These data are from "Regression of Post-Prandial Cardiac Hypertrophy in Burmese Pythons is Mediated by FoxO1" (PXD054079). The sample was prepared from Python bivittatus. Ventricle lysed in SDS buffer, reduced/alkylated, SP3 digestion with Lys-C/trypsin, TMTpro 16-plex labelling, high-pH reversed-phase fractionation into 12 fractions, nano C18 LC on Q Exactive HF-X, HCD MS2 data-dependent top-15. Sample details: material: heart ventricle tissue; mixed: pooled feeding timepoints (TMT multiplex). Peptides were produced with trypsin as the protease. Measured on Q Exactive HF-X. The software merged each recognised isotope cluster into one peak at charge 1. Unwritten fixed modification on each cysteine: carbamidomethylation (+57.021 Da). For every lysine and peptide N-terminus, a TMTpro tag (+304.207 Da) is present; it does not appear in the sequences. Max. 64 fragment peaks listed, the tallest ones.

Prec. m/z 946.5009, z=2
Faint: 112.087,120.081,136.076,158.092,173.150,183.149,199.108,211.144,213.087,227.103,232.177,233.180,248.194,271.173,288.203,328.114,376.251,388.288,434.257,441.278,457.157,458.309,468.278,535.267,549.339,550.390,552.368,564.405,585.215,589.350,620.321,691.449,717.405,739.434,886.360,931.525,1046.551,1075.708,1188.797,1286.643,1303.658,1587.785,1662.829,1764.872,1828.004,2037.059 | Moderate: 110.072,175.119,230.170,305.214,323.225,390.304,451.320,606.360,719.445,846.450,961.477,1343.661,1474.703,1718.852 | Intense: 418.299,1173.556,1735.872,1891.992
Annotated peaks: 175.119 [y1 +R], 288.203 [y2 +L], 458.309 [y4 +GL], 589.350 [y5 +M], 717.405 [y6 +Q], 846.450 [y7 +E], 961.477 [y8 +D], 1173.556 [y10 +PD], 1286.643 [y11 +I], 1343.661 [y12 +G], 1474.703 [y13 +M], 418.299 [b1 +I], 549.339 [b2 +M], 606.360 [b3 +G], 719.445 [b4 +I], 931.525 [b6 +PD], 1046.551 [b7 +D], 1303.658 [b9 +EQ], 158.092 [y1-NH3], 271.173 [y2-NH3], 441.278 [y4-NH3], 1587.785 [b12-NH3], 390.304 [a1], 691.449 [a4], 1891.992 [precursor], 183.149 [internal-IP-CO], 211.144 [internal-IP], 213.087 [internal-PD], 328.114 [internal-PDD], 457.157 [internal-PDDE], 585.215 [internal-PDDEQ], 112.087 [Imm-R-NH3], 305.214 [whole tag]
Proposed peptides:
1) IMGIPDDEQMGLLR, 0.99
Error: +0.2 ppm | Matched intensity: 60% | From protein: Myosin-9 (MYH9, A0A9F2QYK1) | Residues: 328-341 | Taxon: Python bivittatus | Order not fixed by the main ion series: P5-D6, G11-L12